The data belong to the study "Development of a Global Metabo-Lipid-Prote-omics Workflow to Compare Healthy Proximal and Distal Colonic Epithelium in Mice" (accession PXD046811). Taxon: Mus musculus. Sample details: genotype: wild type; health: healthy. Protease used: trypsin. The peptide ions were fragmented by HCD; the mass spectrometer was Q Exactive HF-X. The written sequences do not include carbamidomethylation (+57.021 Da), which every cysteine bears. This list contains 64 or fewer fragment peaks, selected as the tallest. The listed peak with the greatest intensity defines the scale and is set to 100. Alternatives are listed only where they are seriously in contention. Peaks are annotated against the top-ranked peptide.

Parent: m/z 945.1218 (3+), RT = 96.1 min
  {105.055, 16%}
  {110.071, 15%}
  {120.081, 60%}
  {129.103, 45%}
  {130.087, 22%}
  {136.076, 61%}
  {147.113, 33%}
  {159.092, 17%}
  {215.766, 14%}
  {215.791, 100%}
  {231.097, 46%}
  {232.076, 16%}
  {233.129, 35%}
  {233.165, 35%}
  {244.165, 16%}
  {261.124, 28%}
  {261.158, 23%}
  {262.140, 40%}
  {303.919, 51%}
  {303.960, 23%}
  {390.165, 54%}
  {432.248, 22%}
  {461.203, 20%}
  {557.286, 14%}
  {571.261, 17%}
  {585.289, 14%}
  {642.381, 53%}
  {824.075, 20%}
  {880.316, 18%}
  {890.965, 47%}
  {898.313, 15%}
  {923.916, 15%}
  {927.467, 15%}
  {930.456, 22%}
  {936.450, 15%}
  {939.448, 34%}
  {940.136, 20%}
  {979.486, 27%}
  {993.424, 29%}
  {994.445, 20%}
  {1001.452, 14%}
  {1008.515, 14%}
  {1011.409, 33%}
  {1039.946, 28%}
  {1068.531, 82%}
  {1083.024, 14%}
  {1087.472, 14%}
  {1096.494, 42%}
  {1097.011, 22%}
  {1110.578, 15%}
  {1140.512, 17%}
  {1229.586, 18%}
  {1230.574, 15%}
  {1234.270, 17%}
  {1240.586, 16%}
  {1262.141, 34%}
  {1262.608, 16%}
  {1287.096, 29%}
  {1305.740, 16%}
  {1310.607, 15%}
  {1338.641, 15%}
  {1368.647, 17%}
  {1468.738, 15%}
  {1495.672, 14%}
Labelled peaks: no assignments
Best match: none found
Precursor neutral mass: 2832.344 Da